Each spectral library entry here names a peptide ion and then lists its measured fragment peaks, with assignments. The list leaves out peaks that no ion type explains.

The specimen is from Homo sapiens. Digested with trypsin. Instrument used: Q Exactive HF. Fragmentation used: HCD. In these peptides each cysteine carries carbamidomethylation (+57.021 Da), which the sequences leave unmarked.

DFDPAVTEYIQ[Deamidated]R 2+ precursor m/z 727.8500
102.056:15 immonium E
120.081:57 immonium F
136.076:36 immonium Y
141.103:25 internal PA-CO
143.119:18 internal AV-CO
169.098:53 internal PA
171.114:9 internal AV
173.131:12 internal VT-CO
175.120:61 y1
185.093:10 internal DP-CO
201.125:14 internal VT
213.088:22 internal DP
231.101:12 internal TE
235.108:82 a2
263.105:33 b2
268.168:10 internal PAV
284.125:23 internal DPA
378.134:21 b3
539.285:22 y9^2
580.311:22 y4
709.364:26 y5
810.403:100 y6
909.473:55 y7
980.511:28 y8
1077.565:89 y9
Reliability: confident